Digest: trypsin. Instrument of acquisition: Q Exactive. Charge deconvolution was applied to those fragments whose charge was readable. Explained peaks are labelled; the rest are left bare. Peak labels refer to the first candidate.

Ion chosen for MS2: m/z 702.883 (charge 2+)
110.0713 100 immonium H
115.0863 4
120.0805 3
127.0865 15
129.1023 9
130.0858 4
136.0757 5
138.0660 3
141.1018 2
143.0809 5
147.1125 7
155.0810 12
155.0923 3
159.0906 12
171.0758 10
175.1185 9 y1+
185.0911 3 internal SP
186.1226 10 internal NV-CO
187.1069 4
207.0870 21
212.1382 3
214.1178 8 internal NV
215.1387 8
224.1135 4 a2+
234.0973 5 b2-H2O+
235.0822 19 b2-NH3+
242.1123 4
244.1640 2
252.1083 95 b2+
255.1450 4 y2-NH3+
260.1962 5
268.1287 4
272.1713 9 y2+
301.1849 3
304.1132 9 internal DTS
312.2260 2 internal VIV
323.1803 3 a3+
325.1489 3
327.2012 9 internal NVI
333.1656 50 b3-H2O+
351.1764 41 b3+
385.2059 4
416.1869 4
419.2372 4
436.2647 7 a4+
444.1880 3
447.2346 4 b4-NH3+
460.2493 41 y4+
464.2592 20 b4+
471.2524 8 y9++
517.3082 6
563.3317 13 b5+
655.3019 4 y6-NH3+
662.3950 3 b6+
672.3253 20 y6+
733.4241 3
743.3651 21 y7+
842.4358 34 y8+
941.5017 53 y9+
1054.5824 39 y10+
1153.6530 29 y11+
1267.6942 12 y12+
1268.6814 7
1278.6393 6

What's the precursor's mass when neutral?
A neutral mass of 1403.751 Da follows from (m/z − 1.00728) × 2.

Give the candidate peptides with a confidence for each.
HNVIVVAPDTSPR
Posterior probability: 99%

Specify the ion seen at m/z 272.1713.
The m/z 272.1713 peak is y2+, meaning the last 2 residues (PR), charge 1+.

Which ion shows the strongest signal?
m/z 110.0713 is due to immonium H, that is, the immonium ion of histidine.